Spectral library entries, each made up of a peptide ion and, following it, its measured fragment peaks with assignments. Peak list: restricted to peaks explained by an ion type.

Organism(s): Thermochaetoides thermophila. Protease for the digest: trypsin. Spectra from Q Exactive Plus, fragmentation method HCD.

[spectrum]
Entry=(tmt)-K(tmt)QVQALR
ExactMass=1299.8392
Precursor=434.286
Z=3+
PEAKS
112.087; 11 [immonium R-NH3],
158.092; 21 [y1-NH3],
175.118; 100 [y1],
230.170; 87 [tag ion],
294.217; 12 [b1^2],
358.246; 14 [b2^2],
359.239; 17 [y3],
407.780; 24 [b3^2],
471.809; 68 [b4^2],
487.297; 14 [y4],
507.328; 63 [b5^2],
555.360; 28 [b6-NH3^2],
563.872; 16 [b6^2],
586.365; 13 [y5],
714.426; 16 [y6]
Probability: 99%

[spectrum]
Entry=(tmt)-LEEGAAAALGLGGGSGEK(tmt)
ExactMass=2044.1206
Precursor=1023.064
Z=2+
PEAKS
230.169; 100 [tag ion],
315.258; 18 [a1],
343.253; 28 [b1],
376.275; 51 [y1],
444.300; 5 [a2],
472.296; 38 [b2],
505.317; 7 [y2],
562.340; 18 [y3],
573.343; 13 [a3],
601.338; 31 [b3],
649.372; 11 [y4],
658.360; 22 [b4],
701.401; 17 [a5],
706.391; 13 [y5],
729.396; 44 [b5],
763.411; 23 [y6],
772.438; 9 [a6],
800.434; 54 [b6],
820.434; 68 [y7],
843.479; 6 [a7],
871.470; 71 [b7],
914.516; 6 [a8],
933.519; 19 [y8],
942.507; 68 [b8],
990.540; 84 [y9],
1014.061; 50 [prec-H2O^2],
1055.590; 42 [b9],
1103.624; 50 [y10],
1112.615; 34 [b10],
1174.661; 44 [y11],
1225.688; 21 [b11],
1245.696; 34 [y12],
1282.717; 9 [b12],
1316.732; 24 [y13],
1387.775; 7 [y14],
1444.789; 21 [y15],
1573.833; 10 [y16],
1669.847; 6 [b17],
1702.870; 6 [y17]
Probability: 99%

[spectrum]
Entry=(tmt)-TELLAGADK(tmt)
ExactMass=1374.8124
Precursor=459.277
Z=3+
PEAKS
157.133; 1 [internal-LA-CO],
185.128; 1 [internal-LA],
187.071; 2 [internal-AD],
200.103; 2 [internal-AGA],
230.170; 16 [tag ion],
244.092; 2 [internal-GAD],
246.154; 2 [y2^2],
281.673; 2 [y3^2],
331.217; 4 [b1],
376.274; 46 [y1],
432.263; 4 [a2],
442.249; 2 [b2-H2O],
473.291; 2 [y2-H2O],
491.301; 65 [y2],
545.349; 15 [a3],
555.330; 3 [b3-H2O],
562.338; 16 [y3],
573.343; 100 [b3],
601.353; 1 [y4-H2O],
619.360; 47 [y4],
658.433; 7 [a4],
668.416; 2 [b4-H2O],
686.427; 61 [b4],
690.397; 23 [y5],
729.472; 1 [a5],
757.465; 11 [b5],
814.486; 13 [b6]
Probability: 99%